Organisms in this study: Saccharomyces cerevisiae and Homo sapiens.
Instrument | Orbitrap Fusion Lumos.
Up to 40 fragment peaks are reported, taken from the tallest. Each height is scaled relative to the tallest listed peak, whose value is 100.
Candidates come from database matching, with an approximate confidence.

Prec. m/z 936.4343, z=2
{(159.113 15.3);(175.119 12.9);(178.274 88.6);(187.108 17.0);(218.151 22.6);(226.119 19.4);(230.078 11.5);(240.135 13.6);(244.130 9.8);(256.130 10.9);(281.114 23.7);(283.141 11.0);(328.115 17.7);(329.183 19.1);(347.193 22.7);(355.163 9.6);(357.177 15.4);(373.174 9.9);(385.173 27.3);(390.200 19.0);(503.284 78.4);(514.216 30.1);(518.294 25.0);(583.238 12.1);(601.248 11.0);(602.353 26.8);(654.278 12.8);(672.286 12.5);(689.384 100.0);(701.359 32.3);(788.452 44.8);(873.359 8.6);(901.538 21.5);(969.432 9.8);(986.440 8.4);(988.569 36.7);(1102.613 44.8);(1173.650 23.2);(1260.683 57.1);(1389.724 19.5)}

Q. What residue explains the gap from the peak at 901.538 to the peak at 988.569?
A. Observed difference: 87.031. Matching residue: serine (S). Residue mass: 87.032.

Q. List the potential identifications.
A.
1) SVS(+79.97)EESANSLVSVGVEAK [0.85]
2) S(+79.97)VSEESANSLVSVGVEAK [0.10]
These differ only in where the modification sits.

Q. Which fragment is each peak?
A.
  218.151 y2
  347.193 y3
  503.284 y5
  602.353 y6
  689.384 y7
  788.452 y8
  901.538 y9
  988.569 y10
  1102.613 y11
  1173.650 y12
  1260.683 y13
  1389.724 y14
  187.108 b2
  329.183 y3-H2O
  256.130 b3-H3PO4
  385.173 b4-H3PO4
  514.216 b5-H3PO4
  601.248 b6-H3PO4
  672.286 b7-H3PO4
  873.359 b9-H3PO4
  986.440 b10-H3PO4
  159.113 a2
  226.119 internal SVG-H2O
  244.130 internal SVG
  357.177 internal GVEA

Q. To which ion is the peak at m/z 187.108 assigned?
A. m/z 187.108 represents b2, namely the first 2 residues (SV), charge 1+.